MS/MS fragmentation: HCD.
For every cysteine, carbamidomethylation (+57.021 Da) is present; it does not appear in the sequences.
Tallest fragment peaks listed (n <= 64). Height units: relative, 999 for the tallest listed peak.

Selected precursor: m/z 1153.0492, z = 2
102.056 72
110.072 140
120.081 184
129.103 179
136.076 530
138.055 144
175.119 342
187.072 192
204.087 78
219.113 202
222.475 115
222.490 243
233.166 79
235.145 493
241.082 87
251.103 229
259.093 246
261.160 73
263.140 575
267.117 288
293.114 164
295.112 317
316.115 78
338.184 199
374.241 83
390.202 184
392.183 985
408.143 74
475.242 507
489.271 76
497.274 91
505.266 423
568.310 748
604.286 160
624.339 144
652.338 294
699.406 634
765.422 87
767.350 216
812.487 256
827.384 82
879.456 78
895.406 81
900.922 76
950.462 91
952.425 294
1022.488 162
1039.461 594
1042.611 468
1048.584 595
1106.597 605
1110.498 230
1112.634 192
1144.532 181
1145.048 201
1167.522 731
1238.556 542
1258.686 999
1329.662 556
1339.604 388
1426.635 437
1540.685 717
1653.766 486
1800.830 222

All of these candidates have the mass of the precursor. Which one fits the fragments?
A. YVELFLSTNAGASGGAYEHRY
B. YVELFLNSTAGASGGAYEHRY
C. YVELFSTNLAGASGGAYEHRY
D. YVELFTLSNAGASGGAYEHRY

YVELFLNSTAGASGGAYEHRY, option B. The matched b and y ions number 20 for A, 23 for B, 18 for C and 18 for D.

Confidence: 0.99
Interpreted peaks: Imm-E (102.056) | Imm-H (110.072) | Imm-F (120.081) | Imm-Y (136.076) | int LF-28 (233.166) | a2 (235.145) | int LF (261.160) | b2 (263.140) | int YE (293.114) | y2 (338.184) | int ELF (390.202) | b3 (392.183) | y3 (475.242) | int VELF (489.271) | b4 (505.266) | y4 (604.286) | a5 (624.339) | b5 (652.338) | b6 (765.422) | y5 (767.350) | y16^2 (827.384) | b7 (879.456) | y7 (895.406) | y17^2 (900.922) | y8 (952.425) | y9 (1039.461) | y10 (1110.498) | precursor-17^2 (1144.532) | y11 (1167.522) | y12 (1238.556) | y13 (1339.604) | y14 (1426.635) | y15 (1540.685) | y16 (1653.766) | y17 (1800.830)